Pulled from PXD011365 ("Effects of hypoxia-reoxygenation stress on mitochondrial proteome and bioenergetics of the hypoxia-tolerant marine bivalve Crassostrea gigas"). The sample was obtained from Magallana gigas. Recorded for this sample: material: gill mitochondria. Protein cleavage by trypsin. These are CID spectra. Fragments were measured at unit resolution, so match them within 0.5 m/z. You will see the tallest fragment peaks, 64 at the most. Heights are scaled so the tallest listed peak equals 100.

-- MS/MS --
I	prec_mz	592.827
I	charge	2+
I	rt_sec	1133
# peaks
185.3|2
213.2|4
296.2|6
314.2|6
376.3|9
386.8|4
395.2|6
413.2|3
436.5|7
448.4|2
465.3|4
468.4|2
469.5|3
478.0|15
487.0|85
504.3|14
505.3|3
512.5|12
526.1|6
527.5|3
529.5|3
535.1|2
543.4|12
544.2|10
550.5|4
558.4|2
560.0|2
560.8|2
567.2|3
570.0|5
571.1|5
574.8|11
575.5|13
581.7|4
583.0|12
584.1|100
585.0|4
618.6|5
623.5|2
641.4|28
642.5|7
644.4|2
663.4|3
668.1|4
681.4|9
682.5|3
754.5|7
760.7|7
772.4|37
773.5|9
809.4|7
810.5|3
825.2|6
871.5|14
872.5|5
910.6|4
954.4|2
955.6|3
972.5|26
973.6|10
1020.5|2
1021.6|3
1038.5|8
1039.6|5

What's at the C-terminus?
Lysine (K).

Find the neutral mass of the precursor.
Using (m/z − 1.00728) × 2, the mass is 1183.639 Da.

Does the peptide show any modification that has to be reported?
No modification to report.

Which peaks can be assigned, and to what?
mz,ion
376.3,y3
504.3,y4
641.4,y5
772.4,y6
386.8,y6^2
871.5,y7
972.5,y8
487.0,y8^2
543.4,y9^2
213.2,b2
314.2,b3
681.4,b6
809.4,b7
910.6,b8
1038.5,b9
754.5,y6-18
954.4,y8-18
955.6,y8-17
296.2,b3-18
395.2,b4-18
663.4,b6-18
1020.5,b9-18
1021.6,b9-17
185.3,a2
584.1,precursor-18^2
505.3,y4 iso1
642.5,y5 iso1
682.5,b6 iso1
773.5,y6 iso1
810.5,b7 iso1
872.5,y7 iso1
973.6,y8 iso1
1039.6,b9 iso1

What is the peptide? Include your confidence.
{"VLTVMHQTQK": "99%"}

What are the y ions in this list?
y3, y4, y5, y6, y7, y8 and y9.